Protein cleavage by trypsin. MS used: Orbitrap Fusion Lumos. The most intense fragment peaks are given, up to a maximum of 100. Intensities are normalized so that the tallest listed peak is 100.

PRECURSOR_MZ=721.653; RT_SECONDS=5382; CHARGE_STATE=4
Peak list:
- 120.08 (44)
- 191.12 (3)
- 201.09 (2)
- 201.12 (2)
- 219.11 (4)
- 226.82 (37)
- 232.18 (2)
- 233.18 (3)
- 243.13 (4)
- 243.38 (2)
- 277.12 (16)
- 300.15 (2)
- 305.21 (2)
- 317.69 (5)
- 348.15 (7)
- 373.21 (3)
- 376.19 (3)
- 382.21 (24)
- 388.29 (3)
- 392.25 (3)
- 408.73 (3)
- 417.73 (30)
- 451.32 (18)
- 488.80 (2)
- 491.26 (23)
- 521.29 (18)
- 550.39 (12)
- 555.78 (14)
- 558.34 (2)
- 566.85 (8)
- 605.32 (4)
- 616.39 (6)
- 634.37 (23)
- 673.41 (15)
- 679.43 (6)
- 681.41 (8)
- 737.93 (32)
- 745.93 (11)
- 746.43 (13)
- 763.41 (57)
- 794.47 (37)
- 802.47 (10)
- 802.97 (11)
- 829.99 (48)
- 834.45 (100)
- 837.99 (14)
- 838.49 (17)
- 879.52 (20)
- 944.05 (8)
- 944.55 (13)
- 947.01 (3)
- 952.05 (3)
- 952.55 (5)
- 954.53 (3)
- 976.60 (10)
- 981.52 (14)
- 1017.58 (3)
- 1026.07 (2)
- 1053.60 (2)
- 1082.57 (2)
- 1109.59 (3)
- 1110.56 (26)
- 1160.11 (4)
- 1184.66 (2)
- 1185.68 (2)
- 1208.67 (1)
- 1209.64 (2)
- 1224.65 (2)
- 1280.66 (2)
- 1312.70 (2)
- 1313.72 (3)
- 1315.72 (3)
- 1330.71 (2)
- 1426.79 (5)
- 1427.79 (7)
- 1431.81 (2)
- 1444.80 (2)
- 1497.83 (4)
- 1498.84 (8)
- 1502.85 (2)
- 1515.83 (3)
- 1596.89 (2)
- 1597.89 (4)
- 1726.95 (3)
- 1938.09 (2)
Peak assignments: -
Hits: no confident match
Neutral mass: 2882.583 Da